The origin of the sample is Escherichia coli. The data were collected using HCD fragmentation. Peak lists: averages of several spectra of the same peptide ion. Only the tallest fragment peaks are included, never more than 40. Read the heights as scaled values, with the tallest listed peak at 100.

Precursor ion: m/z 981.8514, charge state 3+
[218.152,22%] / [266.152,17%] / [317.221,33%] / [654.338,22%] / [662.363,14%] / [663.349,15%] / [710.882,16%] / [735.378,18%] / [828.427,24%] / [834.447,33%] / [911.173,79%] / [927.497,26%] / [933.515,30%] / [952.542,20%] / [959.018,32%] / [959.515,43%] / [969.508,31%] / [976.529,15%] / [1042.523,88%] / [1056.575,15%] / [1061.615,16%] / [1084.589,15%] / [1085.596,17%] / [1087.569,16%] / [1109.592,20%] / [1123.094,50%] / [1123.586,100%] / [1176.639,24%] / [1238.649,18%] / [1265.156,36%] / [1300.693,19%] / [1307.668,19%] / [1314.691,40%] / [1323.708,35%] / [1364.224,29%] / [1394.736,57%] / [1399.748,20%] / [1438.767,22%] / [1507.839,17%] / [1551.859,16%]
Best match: AIREIMALADLAN[Deamidated]RYVDEQAPWVVAK
Probability: 0.60
Peaks accounted for: {"b20 2+ isotope": 1123.586, "b20 2+": 1123.094, "b17 2+ isotope": 959.515, "y3": 317.221, "b17 2+": 959.018, "y2": 218.152, "b9-NH3": 952.542, "b10 isotope": 1085.596, "b19 2+": 1087.569, "b10": 1084.589}